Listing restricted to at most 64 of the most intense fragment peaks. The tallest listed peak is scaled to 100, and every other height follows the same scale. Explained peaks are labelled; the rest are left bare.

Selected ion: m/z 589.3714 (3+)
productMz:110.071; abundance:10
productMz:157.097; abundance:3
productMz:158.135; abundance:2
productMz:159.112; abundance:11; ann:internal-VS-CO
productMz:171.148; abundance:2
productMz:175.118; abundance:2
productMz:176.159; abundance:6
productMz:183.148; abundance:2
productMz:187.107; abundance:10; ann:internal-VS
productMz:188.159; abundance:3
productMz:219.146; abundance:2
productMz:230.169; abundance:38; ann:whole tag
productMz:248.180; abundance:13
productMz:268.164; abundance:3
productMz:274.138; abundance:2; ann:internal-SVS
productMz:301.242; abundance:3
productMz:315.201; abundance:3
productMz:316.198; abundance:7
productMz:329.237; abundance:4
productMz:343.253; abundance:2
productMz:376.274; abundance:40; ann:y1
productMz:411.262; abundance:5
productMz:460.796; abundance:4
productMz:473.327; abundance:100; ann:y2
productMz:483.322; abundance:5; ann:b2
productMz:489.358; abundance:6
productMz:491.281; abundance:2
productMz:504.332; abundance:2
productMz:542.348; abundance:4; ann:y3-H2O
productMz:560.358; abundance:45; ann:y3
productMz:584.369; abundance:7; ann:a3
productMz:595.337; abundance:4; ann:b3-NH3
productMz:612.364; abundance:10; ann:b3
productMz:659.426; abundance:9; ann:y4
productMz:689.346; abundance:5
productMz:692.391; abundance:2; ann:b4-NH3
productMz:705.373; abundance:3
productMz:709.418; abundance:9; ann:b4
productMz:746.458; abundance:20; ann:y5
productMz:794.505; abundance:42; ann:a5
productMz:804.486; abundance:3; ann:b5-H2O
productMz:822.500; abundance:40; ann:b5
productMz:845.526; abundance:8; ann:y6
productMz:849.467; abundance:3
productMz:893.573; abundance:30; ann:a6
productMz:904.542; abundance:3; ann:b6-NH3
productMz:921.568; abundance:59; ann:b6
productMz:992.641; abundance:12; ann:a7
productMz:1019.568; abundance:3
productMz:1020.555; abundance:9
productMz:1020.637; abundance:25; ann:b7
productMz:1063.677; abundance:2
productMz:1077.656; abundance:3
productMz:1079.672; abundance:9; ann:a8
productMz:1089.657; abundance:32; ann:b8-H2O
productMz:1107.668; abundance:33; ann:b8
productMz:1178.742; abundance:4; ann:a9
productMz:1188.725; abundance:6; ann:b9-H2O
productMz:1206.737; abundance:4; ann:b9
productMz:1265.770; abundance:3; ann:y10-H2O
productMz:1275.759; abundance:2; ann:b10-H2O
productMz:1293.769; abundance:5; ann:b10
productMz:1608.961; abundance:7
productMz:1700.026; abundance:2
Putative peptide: [+229.1629]-PREPIVVSVSPK[+229.1629]
Estimated confidence: 0.99
Modified residues: a TMT 6/10/11-plex tag on the N-terminus and a TMT 6/10/11-plex tag on K12
Formula: C75[13C]8H142N18[15N]2O21
Monoisotopic mass: 1765.0867 Da
Precursor mass error: +3.2 ppm
Share of listed intensity explained: 84%
Cleavages seen: 10 of 11
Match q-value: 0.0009
Precursor neutral mass: 1765.092 Da

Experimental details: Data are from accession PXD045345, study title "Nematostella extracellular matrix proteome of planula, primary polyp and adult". Sample from Nematostella vectensis. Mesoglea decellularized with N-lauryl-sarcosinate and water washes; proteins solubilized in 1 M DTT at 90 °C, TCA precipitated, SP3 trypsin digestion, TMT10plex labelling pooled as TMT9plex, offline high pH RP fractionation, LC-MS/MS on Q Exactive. Sample details: material: decellularized mesoglea (extracellular matrix). The peptides come from proteins digested with trypsin. The mass spectrometer was Q Exactive.